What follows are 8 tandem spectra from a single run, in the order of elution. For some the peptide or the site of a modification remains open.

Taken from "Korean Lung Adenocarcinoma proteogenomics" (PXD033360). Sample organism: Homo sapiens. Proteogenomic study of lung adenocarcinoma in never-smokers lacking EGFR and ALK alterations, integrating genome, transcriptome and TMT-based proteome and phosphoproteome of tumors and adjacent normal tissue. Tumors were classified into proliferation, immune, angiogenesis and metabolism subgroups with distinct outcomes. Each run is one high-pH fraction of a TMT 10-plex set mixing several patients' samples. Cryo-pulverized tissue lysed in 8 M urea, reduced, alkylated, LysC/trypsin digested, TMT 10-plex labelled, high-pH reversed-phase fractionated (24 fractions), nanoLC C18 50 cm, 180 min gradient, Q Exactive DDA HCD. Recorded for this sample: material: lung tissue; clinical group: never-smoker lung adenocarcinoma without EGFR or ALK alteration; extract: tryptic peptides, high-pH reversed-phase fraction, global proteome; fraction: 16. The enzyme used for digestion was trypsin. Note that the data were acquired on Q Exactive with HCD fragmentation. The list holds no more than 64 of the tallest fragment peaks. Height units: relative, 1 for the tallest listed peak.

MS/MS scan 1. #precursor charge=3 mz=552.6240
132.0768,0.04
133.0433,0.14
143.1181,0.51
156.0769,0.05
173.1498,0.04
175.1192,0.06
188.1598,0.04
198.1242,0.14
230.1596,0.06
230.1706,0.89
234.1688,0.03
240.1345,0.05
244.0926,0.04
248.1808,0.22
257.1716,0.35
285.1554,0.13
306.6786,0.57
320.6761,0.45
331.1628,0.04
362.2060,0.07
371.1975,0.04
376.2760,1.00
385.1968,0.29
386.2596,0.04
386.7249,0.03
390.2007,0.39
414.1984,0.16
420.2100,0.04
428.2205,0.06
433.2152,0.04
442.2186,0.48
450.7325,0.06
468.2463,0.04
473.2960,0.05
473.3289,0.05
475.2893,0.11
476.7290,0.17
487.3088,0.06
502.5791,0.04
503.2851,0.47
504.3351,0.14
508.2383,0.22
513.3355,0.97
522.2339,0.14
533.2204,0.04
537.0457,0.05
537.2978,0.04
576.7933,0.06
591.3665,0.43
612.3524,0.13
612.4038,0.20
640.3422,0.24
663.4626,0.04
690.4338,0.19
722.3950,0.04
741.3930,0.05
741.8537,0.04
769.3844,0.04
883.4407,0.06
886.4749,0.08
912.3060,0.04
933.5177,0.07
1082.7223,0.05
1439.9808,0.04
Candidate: [TMT6plex]-C[Carbamidomethyl]LHENC[Carbamidomethyl]VHK[TMT6plex] picked at isotope +1 (firm, 99%)
Modifications: a TMT 6/10/11-plex tag on the N-terminus, carbamidomethylation on C1, carbamidomethylation on C6 and a TMT 6/10/11-plex tag on K9; Source protein: 2'-5'-oligoadenylate synthase 3 (OAS3, Q9Y6K5)
Annotated peaks:
133.04: imm(C(cam))
230.17: cleaved tag
244.09: internal EN
257.17: y2²⁺
320.68: b3²⁺
362.21: a1
376.28: y1
385.20: b4²⁺
386.72: y4²⁺
390.20: b1
433.22: b5-H2O²⁺
442.22: b5²⁺
475.29: a2
503.29: b2
513.34: y2
522.23: b6²⁺
576.79: y7²⁺
612.35: a3
612.40: y3
640.34: b3
741.39: a4
769.38: b4
886.47: y5

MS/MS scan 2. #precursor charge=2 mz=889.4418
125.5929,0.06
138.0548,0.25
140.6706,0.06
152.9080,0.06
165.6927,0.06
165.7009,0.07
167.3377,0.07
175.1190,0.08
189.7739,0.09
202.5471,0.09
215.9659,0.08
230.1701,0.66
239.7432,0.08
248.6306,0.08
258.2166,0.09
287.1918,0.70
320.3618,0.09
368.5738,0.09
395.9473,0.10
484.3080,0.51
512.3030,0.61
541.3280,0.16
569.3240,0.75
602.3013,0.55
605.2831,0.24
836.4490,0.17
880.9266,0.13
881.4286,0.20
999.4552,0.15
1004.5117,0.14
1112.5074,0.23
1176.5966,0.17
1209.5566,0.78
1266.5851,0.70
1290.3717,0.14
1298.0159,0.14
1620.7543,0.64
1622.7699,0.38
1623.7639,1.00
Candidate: [TMT6plex]-GPQGPP[Oxidation]GPGGEAGNQGR (fair, 75%)
Annotated peaks:
175.12: y1
230.17: cleaved tag
287.19: b1
484.31: a3
512.30: b3
541.33: a4
569.32: b4
602.30: y6
605.28: y13²⁺
836.45: b7
880.93: precursor-NH3²⁺
881.43: precursor-NH3²⁺ iso1
999.46: y11
1112.51: y12
1209.56: y13
1266.59: y14

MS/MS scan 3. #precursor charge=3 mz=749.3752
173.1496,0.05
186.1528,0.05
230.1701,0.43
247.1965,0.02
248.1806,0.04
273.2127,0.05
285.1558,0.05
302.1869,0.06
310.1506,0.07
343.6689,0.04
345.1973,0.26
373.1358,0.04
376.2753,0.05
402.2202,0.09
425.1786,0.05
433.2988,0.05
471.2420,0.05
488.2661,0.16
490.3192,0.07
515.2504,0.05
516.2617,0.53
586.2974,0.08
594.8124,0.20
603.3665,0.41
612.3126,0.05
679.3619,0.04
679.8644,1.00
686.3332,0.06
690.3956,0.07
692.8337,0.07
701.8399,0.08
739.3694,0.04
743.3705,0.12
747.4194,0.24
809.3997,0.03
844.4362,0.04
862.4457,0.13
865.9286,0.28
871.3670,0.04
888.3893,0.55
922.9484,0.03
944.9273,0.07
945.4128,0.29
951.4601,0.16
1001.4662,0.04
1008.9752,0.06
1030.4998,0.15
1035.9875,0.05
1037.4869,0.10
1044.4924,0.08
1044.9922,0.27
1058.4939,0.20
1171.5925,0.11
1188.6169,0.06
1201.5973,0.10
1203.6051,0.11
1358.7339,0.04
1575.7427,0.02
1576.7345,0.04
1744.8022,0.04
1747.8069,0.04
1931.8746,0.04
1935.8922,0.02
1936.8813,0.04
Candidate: [TMT6plex]-DGNP[Oxidation]GSDGLP[Oxidation]GRDGSP[Oxidation]GGK[TMT6plex] (fair, 75%)
Annotated peaks:
230.17: cleaved tag
302.19: y4²⁺
345.20: b1
373.14: internal P[Oxidation]GSD
376.28: y1
402.22: b2
433.30: y2
488.27: a3
490.32: y3
516.26: b3
586.30: y10-NH3²⁺
594.81: y10²⁺
603.37: y4
679.86: y12²⁺
686.33: b5
690.40: y5
692.83: b12²⁺
743.37: precursor-H2O³⁺
747.42: y6
809.40: y15²⁺
844.44: y7-H2O
862.45: y7
865.93: y16²⁺
871.37: b7-NH3
888.39: b7
922.95: y17²⁺
945.41: b8
951.46: y18²⁺
1030.50: a9
1058.49: b9
1171.59: y10-NH3
1188.62: y10
1358.73: y12

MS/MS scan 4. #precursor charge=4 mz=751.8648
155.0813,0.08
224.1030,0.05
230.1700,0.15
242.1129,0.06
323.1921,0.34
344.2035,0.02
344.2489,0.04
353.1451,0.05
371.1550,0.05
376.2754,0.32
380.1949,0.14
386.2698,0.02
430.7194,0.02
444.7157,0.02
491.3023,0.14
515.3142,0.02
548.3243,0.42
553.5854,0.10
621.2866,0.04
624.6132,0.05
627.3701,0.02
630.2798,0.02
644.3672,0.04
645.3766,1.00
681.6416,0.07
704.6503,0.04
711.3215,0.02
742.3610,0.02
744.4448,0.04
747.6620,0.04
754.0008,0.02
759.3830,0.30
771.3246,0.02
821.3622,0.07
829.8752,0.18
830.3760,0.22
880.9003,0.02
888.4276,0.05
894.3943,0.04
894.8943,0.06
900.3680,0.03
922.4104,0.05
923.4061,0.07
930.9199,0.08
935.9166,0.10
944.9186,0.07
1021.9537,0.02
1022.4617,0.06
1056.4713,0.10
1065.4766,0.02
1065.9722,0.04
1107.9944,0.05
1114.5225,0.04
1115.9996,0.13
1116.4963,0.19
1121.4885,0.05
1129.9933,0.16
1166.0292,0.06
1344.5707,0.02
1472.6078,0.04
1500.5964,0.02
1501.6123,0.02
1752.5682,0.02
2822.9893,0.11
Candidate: [TMT6plex]-REEDEPEERSGDETPGSEVPGDK[TMT6plex] picked at isotope +2 (firm, 99%)
Modifications: a TMT 6/10/11-plex tag on the N-terminus and a TMT 6/10/11-plex tag on K23; Source protein: Heterogeneous nuclear ribonucleoprotein U-like protein 2 (HNRNPUL2, Q1KMD3)
Annotated peaks:
155.08: internal PG
224.10: internal PGS-H2O
230.17: cleaved tag
242.11: internal PGS
323.19: y4²⁺
371.16: internal PGSE
376.28: y1
380.19: b4²⁺
386.27: b1
444.72: b5²⁺
491.30: y2
515.31: b2
548.32: y3
553.59: b12³⁺
627.37: y4-H2O
630.28: b14³⁺
645.38: y4
681.64: b16³⁺
742.36: b4-NH3
744.44: y5
759.38: b4
821.36: b12-NH3²⁺
829.88: b12²⁺
830.38: b12²⁺ iso1
888.43: b5
894.39: b13²⁺
894.89: b13²⁺ iso1
935.92: b14-H2O²⁺
944.92: b14²⁺
1021.95: b16²⁺
1022.46: b16²⁺ iso1
1056.47: b17-H2O²⁺
1065.48: b17²⁺
1065.97: b17²⁺ iso1
1114.52: b7
1121.49: b18-NH3²⁺
1129.99: b18²⁺

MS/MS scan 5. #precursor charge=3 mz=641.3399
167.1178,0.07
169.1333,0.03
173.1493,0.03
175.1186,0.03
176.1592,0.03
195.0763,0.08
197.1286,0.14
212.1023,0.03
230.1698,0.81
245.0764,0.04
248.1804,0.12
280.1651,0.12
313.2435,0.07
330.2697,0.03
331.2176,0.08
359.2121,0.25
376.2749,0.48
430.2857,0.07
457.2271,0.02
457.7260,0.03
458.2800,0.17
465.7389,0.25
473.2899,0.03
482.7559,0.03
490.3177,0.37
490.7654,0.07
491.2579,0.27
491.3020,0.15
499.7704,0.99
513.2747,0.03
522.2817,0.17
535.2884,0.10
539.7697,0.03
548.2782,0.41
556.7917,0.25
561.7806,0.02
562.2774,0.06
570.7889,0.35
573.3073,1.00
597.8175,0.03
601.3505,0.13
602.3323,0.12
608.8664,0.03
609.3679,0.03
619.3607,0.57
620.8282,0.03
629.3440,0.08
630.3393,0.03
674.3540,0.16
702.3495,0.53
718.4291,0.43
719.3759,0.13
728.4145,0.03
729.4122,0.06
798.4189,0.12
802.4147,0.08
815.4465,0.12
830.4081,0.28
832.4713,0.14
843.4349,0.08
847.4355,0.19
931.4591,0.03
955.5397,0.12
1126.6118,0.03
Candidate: [TMT6plex]-EVDEQM[Oxidation]LNVQ[Deamidated]NK[TMT6plex] (tentative, 45%); or [TMT6plex]-EVDEQM[Oxidation]LNVQN[Deamidated]K[TMT6plex] (tentative, 40%)
These differ only in where the modification sits.
Annotated peaks under the best match:
230.17: cleaved tag
245.08: internal DE
331.22: a1
359.21: b1
376.27: y1
430.29: a2
458.28: b2
490.32: y2
573.31: b3
601.35: y3-H2O
602.33: y3-NH3
619.36: y3
674.35: a4
702.35: b4
718.43: y4
802.41: a5
815.45: y5-NH3
830.41: b5
832.47: y5

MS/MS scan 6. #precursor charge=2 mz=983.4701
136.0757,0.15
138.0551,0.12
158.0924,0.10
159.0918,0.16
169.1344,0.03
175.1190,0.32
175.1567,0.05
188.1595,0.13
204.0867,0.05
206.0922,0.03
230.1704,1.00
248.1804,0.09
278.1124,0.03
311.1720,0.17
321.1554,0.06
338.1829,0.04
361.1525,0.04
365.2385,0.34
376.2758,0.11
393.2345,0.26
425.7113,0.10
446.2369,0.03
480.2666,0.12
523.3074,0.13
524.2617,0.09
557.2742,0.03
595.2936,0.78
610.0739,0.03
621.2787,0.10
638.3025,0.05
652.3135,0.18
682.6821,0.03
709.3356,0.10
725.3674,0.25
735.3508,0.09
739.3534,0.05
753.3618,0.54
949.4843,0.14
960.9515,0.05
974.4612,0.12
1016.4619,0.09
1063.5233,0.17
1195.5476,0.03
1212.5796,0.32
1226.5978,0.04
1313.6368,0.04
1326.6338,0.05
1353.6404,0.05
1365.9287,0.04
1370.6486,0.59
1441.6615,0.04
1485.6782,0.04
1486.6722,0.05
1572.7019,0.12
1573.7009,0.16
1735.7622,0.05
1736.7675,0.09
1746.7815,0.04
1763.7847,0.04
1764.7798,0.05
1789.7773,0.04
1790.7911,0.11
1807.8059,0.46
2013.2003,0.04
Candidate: [TMT6plex]-YSDGTPVNYTNWYR picked at isotope +1 (firm, 99%)
Modifications: a TMT 6/10/11-plex tag on the N-terminus
Annotated peaks:
136.08: imm(Y)
158.09: y1-NH3
159.09: imm(W)
175.12: y1
230.17: cleaved tag
278.11: internal NY
311.17: internal PVN
321.16: y2-NH3
338.18: y2
365.24: a1
393.23: b1
480.27: b2
524.26: y3
595.29: b3
621.28: y4-NH3
638.30: y4
652.31: b4
725.37: a5
735.35: b5-H2O
739.35: y5
753.36: b5
949.48: b7
974.46: precursor-NH3²⁺
1016.46: y7
1063.52: b8
1195.55: y9-NH3
1212.58: y9
1226.60: b9
1313.64: y10
1370.65: y11
1485.68: y12
1486.67: y12 iso1
1572.70: y13
1573.70: y13 iso1

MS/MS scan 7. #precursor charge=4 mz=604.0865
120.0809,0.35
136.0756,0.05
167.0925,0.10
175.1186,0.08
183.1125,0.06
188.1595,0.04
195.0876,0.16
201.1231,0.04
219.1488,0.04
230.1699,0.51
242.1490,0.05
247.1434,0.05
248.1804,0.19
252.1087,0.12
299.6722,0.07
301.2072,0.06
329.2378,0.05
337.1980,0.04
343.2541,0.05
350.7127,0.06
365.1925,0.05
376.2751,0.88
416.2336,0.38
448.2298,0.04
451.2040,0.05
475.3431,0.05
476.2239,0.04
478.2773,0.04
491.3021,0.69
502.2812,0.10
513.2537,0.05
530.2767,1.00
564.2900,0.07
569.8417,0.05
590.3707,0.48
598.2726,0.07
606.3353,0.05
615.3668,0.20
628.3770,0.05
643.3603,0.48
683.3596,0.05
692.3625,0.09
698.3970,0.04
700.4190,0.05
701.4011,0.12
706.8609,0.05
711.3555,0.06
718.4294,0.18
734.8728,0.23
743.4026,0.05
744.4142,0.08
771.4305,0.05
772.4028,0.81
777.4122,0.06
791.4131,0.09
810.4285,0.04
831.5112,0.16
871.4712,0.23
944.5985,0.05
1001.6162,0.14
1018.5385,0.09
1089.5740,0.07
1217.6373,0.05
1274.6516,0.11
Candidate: [TMT6plex]-ADNIEVFAQGHGIIQVDK[TMT6plex] picked at isotope +1 (firm, 99%)
Modifications: a TMT 6/10/11-plex tag on the N-terminus and a TMT 6/10/11-plex tag on K18; Source protein: Tripeptidyl-peptidase 2 (TPP2, P29144)
Annotated peaks:
120.08: imm(F)
167.09: internal GH-CO
195.09: internal GH
219.15: internal VF-CO
230.17: cleaved tag
242.15: internal IQ
247.14: internal VF
252.11: internal GHG
301.21: b1
350.71: y4-H2O²⁺
365.19: internal GHGI
376.28: y1
416.23: b2
491.30: y2
502.28: a3
513.25: b3-NH3
530.28: b3
569.84: y8²⁺
590.37: y3
615.37: a4
643.36: b4
700.42: y4-H2O
701.40: y4-NH3
718.43: y4
734.87: b12²⁺
771.43: y12²⁺
772.40: b5
791.41: b13²⁺
831.51: y5
871.47: b6
944.60: y6
1001.62: y7
1018.54: b7
1089.57: b8
1217.64: b9
1274.65: b10

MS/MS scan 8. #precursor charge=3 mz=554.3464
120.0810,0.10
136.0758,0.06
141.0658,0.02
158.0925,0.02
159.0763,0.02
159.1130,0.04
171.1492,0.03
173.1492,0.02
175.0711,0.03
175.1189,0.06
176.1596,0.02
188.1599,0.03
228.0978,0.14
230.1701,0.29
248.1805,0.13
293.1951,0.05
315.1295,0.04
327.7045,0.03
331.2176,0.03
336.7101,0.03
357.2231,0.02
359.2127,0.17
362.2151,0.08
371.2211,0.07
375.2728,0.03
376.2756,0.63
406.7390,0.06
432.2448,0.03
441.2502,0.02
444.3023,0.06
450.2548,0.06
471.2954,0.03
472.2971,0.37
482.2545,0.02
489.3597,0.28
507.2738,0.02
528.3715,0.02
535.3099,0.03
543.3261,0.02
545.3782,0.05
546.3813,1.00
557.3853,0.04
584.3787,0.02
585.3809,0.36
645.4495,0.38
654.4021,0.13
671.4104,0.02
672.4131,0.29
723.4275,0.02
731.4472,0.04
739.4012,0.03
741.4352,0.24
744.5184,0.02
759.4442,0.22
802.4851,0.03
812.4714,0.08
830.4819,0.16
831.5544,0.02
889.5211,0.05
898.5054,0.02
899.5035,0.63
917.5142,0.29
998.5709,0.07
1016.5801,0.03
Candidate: [TMT6plex]-EIISSASVVGLK[TMT6plex] (firm, 99%)
Modifications: a TMT 6/10/11-plex tag on the N-terminus and a TMT 6/10/11-plex tag on K12; Source protein: Cullin-associated NEDD8-dissociated protein 1 (CAND1, Q86VP6)
Annotated peaks:
141.07: internal SA-H2O
159.08: internal SA
175.07: internal SS
230.17: cleaved tag
331.22: a1
359.21: b1
376.28: y1
444.30: a2
472.30: b2
489.36: y2
528.37: y3-H2O
546.38: y3
557.39: a3
585.38: b3
645.45: y4
654.40: b4-H2O
672.41: b4
731.45: a5
741.44: b5-H2O
744.52: y5
759.44: b5
802.49: a6
812.47: b6-H2O
830.48: b6
831.55: y6
889.52: a7
899.50: b7-H2O
917.51: b7
998.57: b8-H2O
1016.58: b8